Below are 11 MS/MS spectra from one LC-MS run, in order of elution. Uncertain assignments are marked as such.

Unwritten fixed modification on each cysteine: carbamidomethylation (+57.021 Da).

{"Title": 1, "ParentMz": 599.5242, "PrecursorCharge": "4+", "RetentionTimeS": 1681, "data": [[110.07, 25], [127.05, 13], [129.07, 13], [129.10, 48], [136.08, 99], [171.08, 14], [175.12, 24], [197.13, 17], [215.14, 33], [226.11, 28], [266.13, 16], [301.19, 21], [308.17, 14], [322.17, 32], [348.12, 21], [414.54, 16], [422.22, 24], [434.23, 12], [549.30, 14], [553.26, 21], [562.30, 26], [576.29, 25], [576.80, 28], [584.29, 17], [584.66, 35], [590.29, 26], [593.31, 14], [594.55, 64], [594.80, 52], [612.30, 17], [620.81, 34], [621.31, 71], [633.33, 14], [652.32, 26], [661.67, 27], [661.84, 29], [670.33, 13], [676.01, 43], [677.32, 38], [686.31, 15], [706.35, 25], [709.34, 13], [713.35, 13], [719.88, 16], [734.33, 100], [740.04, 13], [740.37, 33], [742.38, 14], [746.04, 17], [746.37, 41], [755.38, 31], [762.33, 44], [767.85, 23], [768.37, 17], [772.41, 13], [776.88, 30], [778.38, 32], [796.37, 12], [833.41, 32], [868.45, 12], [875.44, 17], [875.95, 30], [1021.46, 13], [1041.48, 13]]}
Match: HQGVMVGM(+15.99)GQKDS(+27.99)YVGDEAQSK
Confidence: less likely, 25%
Other candidates: HQGVMVGM(+15.99)GQKDSYVGDEAQS(+27.99)K (less likely, 10%)
Peaks accounted for for the leading candidate: y6 (677.32), y7 (734.33), y8 (833.41), b2 (266.13), b4 (422.22), b5 (553.26), b6 (652.32), b7 (709.34), b10 (1041.48), y1-H2O (129.10), imm H (110.07), imm Y (136.08)

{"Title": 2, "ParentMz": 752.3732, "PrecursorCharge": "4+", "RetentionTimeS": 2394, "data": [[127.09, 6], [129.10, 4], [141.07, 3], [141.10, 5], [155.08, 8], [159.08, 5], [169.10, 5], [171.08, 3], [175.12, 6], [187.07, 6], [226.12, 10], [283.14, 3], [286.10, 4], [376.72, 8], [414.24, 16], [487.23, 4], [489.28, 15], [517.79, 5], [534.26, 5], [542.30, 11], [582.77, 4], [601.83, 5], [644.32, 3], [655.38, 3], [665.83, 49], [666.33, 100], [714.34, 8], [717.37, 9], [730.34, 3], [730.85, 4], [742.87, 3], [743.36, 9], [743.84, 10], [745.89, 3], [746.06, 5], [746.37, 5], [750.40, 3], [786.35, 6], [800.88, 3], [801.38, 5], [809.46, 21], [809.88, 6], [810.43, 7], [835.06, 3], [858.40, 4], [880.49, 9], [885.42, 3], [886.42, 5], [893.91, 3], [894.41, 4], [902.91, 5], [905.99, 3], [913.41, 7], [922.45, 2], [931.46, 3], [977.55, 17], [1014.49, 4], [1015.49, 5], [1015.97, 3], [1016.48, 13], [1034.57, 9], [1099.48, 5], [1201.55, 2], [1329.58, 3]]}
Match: GEP(+15.99)GDAGAKGDAGPPGPAGATGPAGPAGPIGAP(+15.99)GPK
Confidence: less likely, 30%
Peaks accounted for: y4 (414.24), y6 (542.30), y7 (655.38), y8 2+ (376.72), y9 (809.46), y10 (880.49), y11 (977.55), y11 2+ (489.28), y12 (1034.57), y12 2+ (517.79), y14 2+ (601.83), y22 2+ (905.99), b2 (187.07), b13 (1099.48), b22 2+ (902.91), y1-H2O (129.10), b22-H2O 2+ (893.91), a2 (159.08), int(AGP) (226.12), int(GPAG) (283.14), int(P(+15.99)GD) (286.10), b22-H2O 2+ isotope (894.41)

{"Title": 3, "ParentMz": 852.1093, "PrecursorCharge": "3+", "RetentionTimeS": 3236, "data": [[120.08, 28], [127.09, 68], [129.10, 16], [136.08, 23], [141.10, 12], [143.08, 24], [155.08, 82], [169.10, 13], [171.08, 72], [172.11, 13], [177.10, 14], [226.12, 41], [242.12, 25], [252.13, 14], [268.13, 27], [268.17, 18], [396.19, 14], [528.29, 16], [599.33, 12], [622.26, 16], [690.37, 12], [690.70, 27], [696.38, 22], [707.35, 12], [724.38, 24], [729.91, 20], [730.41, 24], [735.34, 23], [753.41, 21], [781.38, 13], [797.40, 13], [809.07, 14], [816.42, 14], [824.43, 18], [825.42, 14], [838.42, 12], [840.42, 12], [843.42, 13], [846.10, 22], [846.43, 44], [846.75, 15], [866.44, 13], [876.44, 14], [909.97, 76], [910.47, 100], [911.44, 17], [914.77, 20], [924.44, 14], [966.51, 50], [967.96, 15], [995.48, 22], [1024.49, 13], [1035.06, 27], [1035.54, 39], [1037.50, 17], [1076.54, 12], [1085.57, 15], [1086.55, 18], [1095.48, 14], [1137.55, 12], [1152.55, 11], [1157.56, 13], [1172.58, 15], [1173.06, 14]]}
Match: YGYTHLSTGDLLRAEVGSGSERGK as its M+1 isotope
Confidence: highly likely, 85%
Explained intensity: 35%; Protein match: Adenylate kinase isoenzyme 1 (AK1, A0A6J0TPN0)
Peaks accounted for: y11 (1076.54), y14 2+ (729.91), y17 2+ (866.44), y18 2+ (909.97), y19 2+ (966.51), y21 2+ (1085.57), y23 3+ (797.40), b5 (622.26), b6 (735.34), b10 (1095.48), y1-H2O (129.10), y3-NH3 2+ (172.11), b20-NH3 2+ (1024.49), a6 (707.35), precursor-NH3 3+ (846.10), imm Y (136.08), y14 2+ isotope (730.41), precursor-NH3 3+ isotope (846.43), y18 2+ isotope (910.47)

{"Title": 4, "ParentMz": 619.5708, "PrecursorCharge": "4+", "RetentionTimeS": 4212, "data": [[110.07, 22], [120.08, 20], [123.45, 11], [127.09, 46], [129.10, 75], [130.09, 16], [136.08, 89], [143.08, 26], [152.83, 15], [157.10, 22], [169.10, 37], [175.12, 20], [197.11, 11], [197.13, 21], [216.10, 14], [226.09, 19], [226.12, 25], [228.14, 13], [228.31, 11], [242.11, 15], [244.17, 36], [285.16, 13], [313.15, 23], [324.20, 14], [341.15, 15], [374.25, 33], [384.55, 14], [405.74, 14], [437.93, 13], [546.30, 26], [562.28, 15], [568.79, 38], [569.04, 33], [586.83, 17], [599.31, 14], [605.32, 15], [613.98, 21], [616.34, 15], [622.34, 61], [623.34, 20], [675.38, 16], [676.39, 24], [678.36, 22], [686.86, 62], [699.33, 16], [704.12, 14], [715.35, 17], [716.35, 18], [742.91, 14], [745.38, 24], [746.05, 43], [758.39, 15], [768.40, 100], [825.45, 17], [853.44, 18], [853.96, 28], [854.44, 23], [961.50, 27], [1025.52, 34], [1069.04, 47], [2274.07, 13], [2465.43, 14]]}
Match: AAVPSGAS(+27.99)TGIYEALELRDGDKAR
Confidence: more likely than not, 65%
Other candidates: AAVPSGAST(+27.99)GIYEALELRDGDKAR (less likely, 25%)
Protein match: Beta-enolase (ENO3, A0ABM5EJR9)
Peaks accounted for for the leading candidate: y1 (175.12), y3 (374.25), y5 (546.30), y10 2+ (586.83), y11 2+ (622.34), y12 2+ (686.86), y13 2+ (768.40), y15 2+ (853.44), y17 2+ (961.50), y19 2+ (1025.52), y20 2+ (1069.04), y21 3+ (745.38), b2 (143.08), y12-NH3 2+ (678.36), int(SGA) (216.10), int(PSG) (242.11), int(PSGA) (313.15), imm Y (136.08)

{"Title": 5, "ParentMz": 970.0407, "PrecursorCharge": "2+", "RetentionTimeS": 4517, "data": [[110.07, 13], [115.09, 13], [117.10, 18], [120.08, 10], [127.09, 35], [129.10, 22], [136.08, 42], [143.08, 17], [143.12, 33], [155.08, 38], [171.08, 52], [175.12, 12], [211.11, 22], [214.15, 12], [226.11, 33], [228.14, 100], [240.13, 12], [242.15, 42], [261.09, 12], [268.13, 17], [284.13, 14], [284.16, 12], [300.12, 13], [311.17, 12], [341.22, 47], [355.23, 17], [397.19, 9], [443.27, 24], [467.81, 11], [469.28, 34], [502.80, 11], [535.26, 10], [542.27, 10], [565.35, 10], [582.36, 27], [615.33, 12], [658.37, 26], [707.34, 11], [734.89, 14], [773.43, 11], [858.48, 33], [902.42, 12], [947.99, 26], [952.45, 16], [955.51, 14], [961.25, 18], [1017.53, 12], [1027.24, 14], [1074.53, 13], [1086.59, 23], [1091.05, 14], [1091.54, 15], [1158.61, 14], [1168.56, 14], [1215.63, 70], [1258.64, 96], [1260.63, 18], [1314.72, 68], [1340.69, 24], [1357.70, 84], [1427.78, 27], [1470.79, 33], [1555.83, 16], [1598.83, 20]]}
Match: VQIQIVGDDLTVTNPK(+43.01)R
Confidence: highly likely, 90%
Mass error: +6.9 ppm; Explained intensity: 39%; Protein match: Beta-enolase (ENO3, A0ABM5EJR9)
Peaks accounted for: y1 (175.12), y3 (443.27), y5 (658.37), y7 (858.48), y9 (1086.59), y11 (1258.64), y12 (1357.70), y13 (1470.79), y14 (1598.83), b2 (228.14), b3 (341.22), b4 (469.28), b5 (582.36), y12-NH3 (1340.69), b2-NH3 (211.11), int(IQI) (355.23)

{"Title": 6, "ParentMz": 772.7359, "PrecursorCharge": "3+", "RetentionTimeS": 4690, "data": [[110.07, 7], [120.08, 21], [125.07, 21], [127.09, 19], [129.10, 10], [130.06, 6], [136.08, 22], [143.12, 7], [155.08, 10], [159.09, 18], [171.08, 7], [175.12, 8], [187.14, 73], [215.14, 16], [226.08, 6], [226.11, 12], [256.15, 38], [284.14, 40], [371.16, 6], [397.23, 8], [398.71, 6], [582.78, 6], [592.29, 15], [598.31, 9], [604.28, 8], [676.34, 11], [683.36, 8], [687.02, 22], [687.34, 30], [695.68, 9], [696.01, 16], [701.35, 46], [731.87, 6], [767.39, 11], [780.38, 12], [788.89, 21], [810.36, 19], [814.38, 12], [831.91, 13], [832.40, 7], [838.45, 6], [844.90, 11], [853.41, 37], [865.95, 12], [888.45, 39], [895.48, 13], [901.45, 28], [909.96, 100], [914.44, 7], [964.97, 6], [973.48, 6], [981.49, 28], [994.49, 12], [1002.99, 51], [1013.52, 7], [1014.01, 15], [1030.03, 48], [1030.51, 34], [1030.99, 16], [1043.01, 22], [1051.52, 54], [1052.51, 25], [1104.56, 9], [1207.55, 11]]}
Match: TIPWLENRVPEK(+43.01)SMSAMQR
Confidence: more likely than not, 70%
Peaks accounted for: y1 (175.12), y5 (592.29), y7 (810.36), y10 (1207.55), y10 2+ (604.28), y12 2+ (731.87), y13 2+ (788.89), y14 2+ (853.41), y15 2+ (909.96), y16 2+ (1002.99), y17 2+ (1051.52), y17 3+ (701.35), b2 (215.14), y13-NH3 2+ (780.38), y14-NH3 2+ (844.90), y16-NH3 2+ (994.49), y17-NH3 2+ (1043.01), a2 (187.14), int(PW-CO) (256.15), int(PW) (284.14), int(IPW) (397.23), imm W (159.09)

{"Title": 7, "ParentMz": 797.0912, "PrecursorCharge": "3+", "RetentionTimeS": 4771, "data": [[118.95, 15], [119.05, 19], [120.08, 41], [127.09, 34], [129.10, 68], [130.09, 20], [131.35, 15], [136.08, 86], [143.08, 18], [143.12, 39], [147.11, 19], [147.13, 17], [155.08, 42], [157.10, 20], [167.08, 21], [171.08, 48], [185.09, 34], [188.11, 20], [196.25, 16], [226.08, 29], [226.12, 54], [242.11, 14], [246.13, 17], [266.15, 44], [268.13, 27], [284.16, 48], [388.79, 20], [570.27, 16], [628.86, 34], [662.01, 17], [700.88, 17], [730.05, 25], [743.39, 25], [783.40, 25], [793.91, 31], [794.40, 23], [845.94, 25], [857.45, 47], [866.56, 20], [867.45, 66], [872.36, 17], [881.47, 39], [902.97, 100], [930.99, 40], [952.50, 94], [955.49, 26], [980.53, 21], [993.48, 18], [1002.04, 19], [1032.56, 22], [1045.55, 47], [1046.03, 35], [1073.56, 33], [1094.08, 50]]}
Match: TTPSVVAFTNDGERLVGMPAK(+43.01)R
Confidence: less likely, 30%
Peaks accounted for: y11 2+ (628.86), y13 2+ (743.39), y14 2+ (793.91), y15 2+ (867.45), y16 2+ (902.97), y17 2+ (952.50), y18 2+ (1002.04), y19 2+ (1045.55), y20 2+ (1094.08), b2-H2O (185.09), int(PSV-H2O) (266.15), int(PSV) (284.16), imm F (120.08)

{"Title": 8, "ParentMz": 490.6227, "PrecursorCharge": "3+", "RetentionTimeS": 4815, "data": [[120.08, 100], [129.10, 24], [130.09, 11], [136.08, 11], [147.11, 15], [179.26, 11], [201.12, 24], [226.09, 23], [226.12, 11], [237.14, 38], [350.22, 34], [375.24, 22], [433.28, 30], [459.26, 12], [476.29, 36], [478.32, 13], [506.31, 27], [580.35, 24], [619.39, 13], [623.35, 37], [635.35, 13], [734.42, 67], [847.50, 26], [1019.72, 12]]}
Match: VHLVGIDIFTGK(+43.01)K
Confidence: highly likely, 90%
Mass error: +4.1 ppm; Explained intensity: 73%
Peaks accounted for: y1 (147.11), y3 (375.24), y4 (476.29), y5 (623.35), b2 (237.14), b3 (350.22), b5 (506.31), b6 (619.39), b7 (734.42), b8 (847.50), y1-H2O (129.10), y1-NH3 (130.09), y4-NH3 (459.26), imm F (120.08)

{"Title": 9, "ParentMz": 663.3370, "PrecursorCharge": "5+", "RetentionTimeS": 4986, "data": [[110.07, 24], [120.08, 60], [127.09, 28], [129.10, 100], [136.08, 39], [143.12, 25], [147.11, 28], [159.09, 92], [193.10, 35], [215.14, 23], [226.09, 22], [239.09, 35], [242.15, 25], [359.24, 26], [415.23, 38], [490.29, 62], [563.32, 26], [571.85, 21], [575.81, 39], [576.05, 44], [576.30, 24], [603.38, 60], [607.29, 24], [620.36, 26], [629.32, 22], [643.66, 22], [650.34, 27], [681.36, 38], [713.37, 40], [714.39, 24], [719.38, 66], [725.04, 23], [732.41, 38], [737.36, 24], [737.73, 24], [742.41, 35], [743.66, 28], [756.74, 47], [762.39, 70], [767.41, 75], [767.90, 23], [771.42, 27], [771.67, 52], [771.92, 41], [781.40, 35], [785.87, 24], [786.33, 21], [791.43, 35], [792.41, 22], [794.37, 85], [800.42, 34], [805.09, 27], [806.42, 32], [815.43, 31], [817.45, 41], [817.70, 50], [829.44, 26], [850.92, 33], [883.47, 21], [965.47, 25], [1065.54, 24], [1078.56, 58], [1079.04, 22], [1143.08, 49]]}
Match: GIWHNNDKTFLVWINEEDHTRVISMEK as its M+1 isotope
Confidence: highly likely, 90%
Explained intensity: 26%; Protein match: Creatine kinase S-type, mitochondrial (CKMT2, A0A6J0TID5)
Peaks accounted for: y1 (147.11), y12 2+ (737.36), y13 2+ (794.37), y14 2+ (850.92), b8 (965.47), b10 2+ (607.29), b12 2+ (713.37), b13 2+ (806.42), y1-H2O (129.10), y13-NH3 2+ (785.87), a2 (143.12), imm H (110.07), imm F (120.08), imm W (159.09)

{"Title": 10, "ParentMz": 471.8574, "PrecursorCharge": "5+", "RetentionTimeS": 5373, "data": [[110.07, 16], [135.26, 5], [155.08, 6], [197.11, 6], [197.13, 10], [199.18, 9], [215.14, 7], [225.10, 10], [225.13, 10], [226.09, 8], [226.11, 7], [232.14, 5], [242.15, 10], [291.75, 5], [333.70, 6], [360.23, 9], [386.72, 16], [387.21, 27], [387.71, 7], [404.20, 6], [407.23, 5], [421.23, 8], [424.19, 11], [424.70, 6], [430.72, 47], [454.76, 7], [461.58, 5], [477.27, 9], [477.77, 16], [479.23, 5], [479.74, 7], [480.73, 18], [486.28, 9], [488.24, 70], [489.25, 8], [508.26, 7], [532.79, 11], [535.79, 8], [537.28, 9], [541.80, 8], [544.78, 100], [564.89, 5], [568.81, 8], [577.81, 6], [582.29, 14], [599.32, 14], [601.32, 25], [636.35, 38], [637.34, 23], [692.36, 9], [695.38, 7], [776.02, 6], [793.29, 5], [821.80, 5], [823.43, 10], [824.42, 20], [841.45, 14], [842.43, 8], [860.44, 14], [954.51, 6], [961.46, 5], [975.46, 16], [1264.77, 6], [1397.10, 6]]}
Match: QNKDLIELQALIDSHFEGRK as its M+1 isotope
Confidence: almost certain, 98%
Explained intensity: 65%; Protein match: Troponin T, fast skeletal muscle (TNNT3, A0ABM5FL80)
Peaks accounted for: y3 (360.23), y5 (636.35), y6 2+ (387.21), y7 (860.44), y7 2+ (430.72), y8 (975.46), y8 2+ (488.24), y9 2+ (544.78), y10 2+ (601.32), b5 (599.32), b7 (841.45), b7 2+ (421.23), b8 (954.51), b8 2+ (477.77), b9 2+ (541.80), y7-H2O (842.43), y8-H2O 2+ (479.23), y12-NH3 2+ (692.36), b2-H2O (225.10), b5-NH3 (582.29), b6-NH3 (695.38), b7-H2O (823.43), b7-NH3 (824.42), b9-H2O 2+ (532.79), b10-NH3 2+ (568.81), int(LQ) (242.15), imm H (110.07)

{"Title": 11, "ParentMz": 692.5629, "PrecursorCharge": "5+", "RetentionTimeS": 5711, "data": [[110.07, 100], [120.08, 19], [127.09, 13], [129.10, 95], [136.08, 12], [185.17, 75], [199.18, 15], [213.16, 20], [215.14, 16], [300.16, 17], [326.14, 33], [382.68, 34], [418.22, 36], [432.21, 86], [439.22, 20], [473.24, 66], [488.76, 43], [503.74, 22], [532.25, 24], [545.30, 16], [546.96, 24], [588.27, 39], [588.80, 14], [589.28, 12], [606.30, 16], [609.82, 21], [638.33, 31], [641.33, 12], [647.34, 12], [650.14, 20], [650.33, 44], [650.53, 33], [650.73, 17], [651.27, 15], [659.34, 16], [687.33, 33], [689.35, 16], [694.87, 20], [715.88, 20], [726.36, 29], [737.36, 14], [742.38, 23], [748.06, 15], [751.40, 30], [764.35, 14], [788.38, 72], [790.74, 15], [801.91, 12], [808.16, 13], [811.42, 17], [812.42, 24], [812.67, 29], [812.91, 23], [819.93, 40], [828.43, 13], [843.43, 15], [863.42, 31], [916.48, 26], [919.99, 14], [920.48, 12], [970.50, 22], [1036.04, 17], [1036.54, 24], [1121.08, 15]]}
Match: VIHDNFHIIEGLMTTVHAITATQKTVDGPS(+27.99)GK
Confidence: highly likely, 85%
Mass error: +3.4 ppm; Explained intensity: 69%; Protein match: Glyceraldehyde-3-phosphate dehydrogenase (GAPDH, A0A6J0UNX2)
Peaks accounted for: y5 (473.24), y6 (588.27), y7 (687.33), y8 (788.38), y9 (916.48), y13 2+ (659.34), y14 2+ (715.88), y15 2+ (751.40), y16 2+ (819.93), y16 3+ (546.96), y18 2+ (919.99), y19 2+ (970.50), y19 3+ (647.34), y20 2+ (1036.04), y22 2+ (1121.08), y23 3+ (790.74), y24 3+ (828.43), b2 (213.16), b6 (726.36), b7 (863.42), b7 2+ (432.21), b8 2+ (488.76), b9 2+ (545.30), b10 2+ (609.82), b11 2+ (638.33), b12 2+ (694.87), y1-H2O (129.10), y13-H2O 2+ (650.33), y16-NH3 2+ (811.42), b14-H2O 2+ (801.91), a2 (185.17), int(IT) (215.14), int(IEG) (300.16), imm H (110.07), imm F (120.08), y20 2+ isotope (1036.54)

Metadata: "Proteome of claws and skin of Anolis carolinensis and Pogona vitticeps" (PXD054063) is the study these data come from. Organisms in this study: Anolis carolinensis and Pogona vitticeps. Tissue lysed in urea/thiourea/CHAPSO/DTT at 70 °C, homogenized, reduced, alkylated, SP3 bead cleanup, trypsin/LysC digestion, SPE; nano-LC Ultimate 3000 with Orbitrap Exploris 480 and FAIMS. Sample conditions: material: back skin. Proteins were subjected to digestion with trypsin. Recorded with HCD fragmentation (instrument: Orbitrap Exploris 480).